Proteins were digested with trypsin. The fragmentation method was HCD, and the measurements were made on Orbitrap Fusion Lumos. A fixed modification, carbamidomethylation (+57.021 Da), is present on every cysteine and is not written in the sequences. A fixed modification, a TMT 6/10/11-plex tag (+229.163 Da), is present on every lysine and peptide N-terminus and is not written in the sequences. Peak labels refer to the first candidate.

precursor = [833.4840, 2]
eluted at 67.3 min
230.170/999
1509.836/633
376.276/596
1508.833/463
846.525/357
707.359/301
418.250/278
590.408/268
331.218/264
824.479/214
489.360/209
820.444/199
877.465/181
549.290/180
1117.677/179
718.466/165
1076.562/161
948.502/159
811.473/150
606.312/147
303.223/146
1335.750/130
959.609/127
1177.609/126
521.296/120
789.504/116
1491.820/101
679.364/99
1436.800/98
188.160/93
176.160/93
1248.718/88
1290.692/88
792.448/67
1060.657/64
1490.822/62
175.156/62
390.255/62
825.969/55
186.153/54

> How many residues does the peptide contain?
Residue count: 12.

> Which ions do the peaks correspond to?
y1+ 376.276, y2+ 489.360, y3+ 590.408, y4+ 718.466, y5+ 789.504, y6+ 846.525, y7+ 959.609, y8+ 1060.657, y9+ 1117.677, y10+ 1248.718, y11+ 1335.750, b1+ 331.218, b2+ 418.250, b3+ 549.290, b4+ 606.312, b5+ 707.359, b6+ 820.444, b7+ 877.465, b8+ 948.502, b9+ 1076.562, b10+ 1177.609, b11+ 1290.692, a1+ 303.223, a2+ 390.255, a3+ 521.296, a5+ 679.364, a6+ 792.448, precursor-H2O++ 824.479, cleaved tag 230.170

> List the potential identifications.
TSMGTLGAQTLK
ID confidence: high

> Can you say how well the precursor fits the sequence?
The error is -0.1 ppm relative to the theoretical m/z of 833.4841.

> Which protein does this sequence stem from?
IMP dehydrogenase related 2 (Synpcc7942_1831, Q31M58), residues 346 to 357 (not unique: other genes encoding it, 1).

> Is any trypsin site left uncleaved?
It has none.